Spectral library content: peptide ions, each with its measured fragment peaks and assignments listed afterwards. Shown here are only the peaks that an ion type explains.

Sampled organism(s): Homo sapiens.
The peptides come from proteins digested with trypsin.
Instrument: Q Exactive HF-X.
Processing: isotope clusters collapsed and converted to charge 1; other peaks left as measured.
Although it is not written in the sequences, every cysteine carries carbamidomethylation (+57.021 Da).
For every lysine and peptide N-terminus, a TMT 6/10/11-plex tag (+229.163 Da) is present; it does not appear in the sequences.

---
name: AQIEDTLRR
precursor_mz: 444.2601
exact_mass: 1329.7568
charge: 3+
mz_values: [101.07, 102.05, 112.09, 158.09, 175.12, 230.17, 273.21, 301.21, 314.19, 401.27, 427.28, 429.27, 514.36, 528.32, 542.35, 545.35, 643.35, 660.38, 671.39, 772.39, 786.42, 1330.76]
intensity_values: [8.7, 12.8, 22.2, 19.5, 100.0, 80.6, 6.8, 25.6, 8.7, 9.4, 12.3, 70.6, 6.8, 11.5, 20.4, 76.1, 11.5, 23.3, 7.9, 9.1, 18.4, 72.8]
annotation: ["immonium Q", "immonium E", "immonium R-NH3", "y1-NH3", "y1", "whole tag", "a1", "b1", "y2-NH3", "a2", "y3-NH3", "b2", "a3", "y4-NH3", "b3", "y4", "y5-NH3", "y5", "b4", "y6-NH3", "b5", "precursor"]
How sure: almost certain

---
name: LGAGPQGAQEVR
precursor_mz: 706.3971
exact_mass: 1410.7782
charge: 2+
mz_values: [112.09, 158.09, 175.12, 230.17, 257.16, 274.19, 315.26, 343.25, 400.28, 443.32, 471.31, 528.33, 659.35, 753.45, 810.47, 881.50, 884.46, 941.48, 1009.56, 1012.52, 1069.54, 1138.61, 1411.78]
intensity_values: [1.3, 3.0, 15.3, 19.4, 1.5, 9.7, 5.4, 6.1, 3.5, 1.5, 4.6, 5.2, 1.8, 2.8, 7.0, 4.5, 2.5, 4.4, 2.0, 2.0, 10.9, 4.7, 100.0]
annotation: ["immonium R-NH3", "y1-NH3", "y1", "whole tag", "y2-NH3", "y2", "a1", "b1", "b2", "a3", "b3", "b4", "y6", "b6", "b7", "b8", "y8", "y9", "b9", "y10", "y11", "b10", "precursor"]
How sure: almost certain

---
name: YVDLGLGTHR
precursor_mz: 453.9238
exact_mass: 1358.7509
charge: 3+
mz_values: [110.07, 112.09, 136.08, 143.12, 156.59, 158.09, 171.11, 175.12, 230.17, 235.63, 239.11, 278.12, 295.15, 296.14, 312.18, 365.24, 393.23, 413.23, 452.24, 464.31, 470.25, 492.30, 583.33, 607.33, 640.35, 720.41, 735.42, 777.43]
intensity_values: [37.9, 3.2, 7.2, 10.8, 4.0, 6.6, 3.9, 38.6, 36.0, 2.7, 2.1, 3.4, 6.5, 1.9, 7.0, 7.0, 23.1, 6.7, 5.8, 3.7, 49.2, 18.5, 12.7, 100.0, 20.4, 7.2, 2.1, 26.9]
annotation: ["immonium H", "immonium R-NH3", "immonium Y", "int LG-CO", "y2^2", "y1-NH3", "int LG", "y1", "whole tag", "y4^2", "int TH", "int GTH-H2O", "y2-NH3", "int GTH", "y2", "a1", "b1", "y3", "y4-H2O", "a2", "y4", "b2", "y5", "b3", "y6", "b4", "y7-H2O", "b5"]
How sure: almost certain